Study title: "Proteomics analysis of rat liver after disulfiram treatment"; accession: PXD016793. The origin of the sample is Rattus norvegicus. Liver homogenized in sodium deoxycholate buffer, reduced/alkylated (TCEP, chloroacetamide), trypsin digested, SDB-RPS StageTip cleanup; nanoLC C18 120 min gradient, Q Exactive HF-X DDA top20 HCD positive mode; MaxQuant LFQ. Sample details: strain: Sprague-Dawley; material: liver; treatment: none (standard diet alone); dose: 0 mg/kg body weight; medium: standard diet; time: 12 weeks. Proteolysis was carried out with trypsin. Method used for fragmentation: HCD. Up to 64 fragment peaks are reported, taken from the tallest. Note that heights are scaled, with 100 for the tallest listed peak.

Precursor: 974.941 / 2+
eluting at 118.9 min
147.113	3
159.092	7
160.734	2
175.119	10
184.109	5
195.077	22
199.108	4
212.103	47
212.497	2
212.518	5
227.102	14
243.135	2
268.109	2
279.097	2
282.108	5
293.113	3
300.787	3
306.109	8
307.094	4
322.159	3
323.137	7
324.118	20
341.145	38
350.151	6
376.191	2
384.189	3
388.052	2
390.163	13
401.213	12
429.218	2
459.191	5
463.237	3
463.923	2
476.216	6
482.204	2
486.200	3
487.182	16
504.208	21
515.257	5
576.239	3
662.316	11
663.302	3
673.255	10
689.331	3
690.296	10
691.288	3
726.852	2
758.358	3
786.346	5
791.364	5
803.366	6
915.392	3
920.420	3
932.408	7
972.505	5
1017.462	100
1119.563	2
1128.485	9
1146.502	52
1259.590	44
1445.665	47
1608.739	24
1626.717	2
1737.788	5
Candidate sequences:
- NPEYWLEPEEFNPER (prob. 99%)
Formula: C89H121N21O29 | Calculated monoisotopic mass: 1947.8639 Da | Matched intensity: 89% | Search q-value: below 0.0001 | Protein: Cytochrome P450 3A18 (Cyp3a18, Q64581)
Ions assigned: imm W = 159.09; y1 = 175.12; a2 = 184.11; b2-NH3 = 195.08; int(PE-CO) = 199.11; b2 = 212.10; int(PE) = 227.10; int(LE) = 243.14; int(EY) = 293.11; b3-H2O = 323.14; b3-NH3 = 324.12; b3 = 341.15; int(YW) = 350.15; y3-NH3 = 384.19; int(PEY) = 390.16; y3 = 401.21; int(YWL) = 463.24; a4 = 476.22; b4-H2O = 486.20; b4-NH3 = 487.18; b4 = 504.21; y4 = 515.26; y5 = 662.32; b5-NH3 = 673.26; int(PEYWL) = 689.33; b5 = 690.30; b6-NH3 = 786.35; y6 = 791.36; b6 = 803.37; b7-NH3 = 915.39; y7 = 920.42; b7 = 932.41; y8 = 1017.46; y9-H2O = 1128.49; y9 = 1146.50; y10 = 1259.59; y11 = 1445.67; y12 = 1608.74; y13 = 1737.79